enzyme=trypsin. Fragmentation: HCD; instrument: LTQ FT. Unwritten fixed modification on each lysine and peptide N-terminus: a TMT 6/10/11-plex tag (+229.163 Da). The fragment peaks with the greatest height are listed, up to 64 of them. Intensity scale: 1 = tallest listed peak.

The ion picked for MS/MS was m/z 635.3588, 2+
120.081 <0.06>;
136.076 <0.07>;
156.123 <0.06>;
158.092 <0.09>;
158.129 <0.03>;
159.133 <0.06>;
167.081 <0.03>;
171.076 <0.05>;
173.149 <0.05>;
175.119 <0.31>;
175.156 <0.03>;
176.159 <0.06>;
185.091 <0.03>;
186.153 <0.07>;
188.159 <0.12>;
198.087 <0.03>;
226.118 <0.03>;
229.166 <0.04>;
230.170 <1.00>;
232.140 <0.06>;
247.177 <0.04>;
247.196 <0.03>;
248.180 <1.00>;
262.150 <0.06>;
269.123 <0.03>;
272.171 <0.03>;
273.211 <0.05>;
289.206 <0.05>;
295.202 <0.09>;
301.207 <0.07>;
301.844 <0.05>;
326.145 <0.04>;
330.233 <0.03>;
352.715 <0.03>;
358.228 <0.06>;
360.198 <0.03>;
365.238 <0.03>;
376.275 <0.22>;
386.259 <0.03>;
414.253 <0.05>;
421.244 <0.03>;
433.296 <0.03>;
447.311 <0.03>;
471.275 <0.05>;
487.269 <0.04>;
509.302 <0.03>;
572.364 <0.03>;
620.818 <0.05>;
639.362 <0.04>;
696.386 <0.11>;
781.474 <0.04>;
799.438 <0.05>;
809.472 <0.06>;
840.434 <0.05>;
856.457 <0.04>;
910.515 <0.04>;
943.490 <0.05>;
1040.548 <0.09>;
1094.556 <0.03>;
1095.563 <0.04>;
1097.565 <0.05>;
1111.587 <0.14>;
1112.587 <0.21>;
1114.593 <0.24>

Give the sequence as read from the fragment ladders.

Charge 2+ and m/z 635.3588 put the neutral mass of the precursor at 1268.703 Da.

y ladder, read from the C-terminal end, beginning with water plus a proton (19.018):
y1 175.119: +156.101 = R
y3 360.198: +185.079 = possibly A + N, or G + Q (order not shown)
y? 799.438: +439.240 = a gap of unknown composition
y? 856.457: +57.019 = G
y? 943.490: +87.033 = S
What remains between the final y ion and the whole peptide (MH+)? 326.22 = P with the terminal +229.16

Start at 1.007 (a proton) and follow the b series from the N-terminus:
b2 414.253: +413.246 = possibly P + S, after taking off the terminal +229.16 (order not shown)
b3 471.275: +57.022 = G
b5 639.362: +168.087 = possibly A + P (order not shown)
b6 696.386: +57.024 = G
b7 809.472: +113.086 = L/I
b8 910.515: +101.043 = T
End of the b ladder to MH+ - H2O: 341.18 = a gap of unknown composition

Reading, N- to C-terminus: PSG<gap 168.087>GLT<gap 185.079>R (unresolved stretches are given as masses). Any L could be I.

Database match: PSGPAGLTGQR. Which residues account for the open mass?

168.087: PA, 168.090 by calculation
185.079: GQ, 185.080 by calculation
Peptide mass: 1268.704 Da (calculated).

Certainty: near certain
Ions assigned: whole tag at 230.170 | y1 at 175.119 | b6 at 696.386 | y1-NH3 at 158.092 | b7 at 809.472 | b3 at 471.275 | y8 at 799.438 | y10 at 943.490 | b2 at 414.253 | b8 at 910.515 | a7 at 781.474 | y9 at 856.457 | b5 at 639.362 | a2 at 386.259 | y3 at 360.198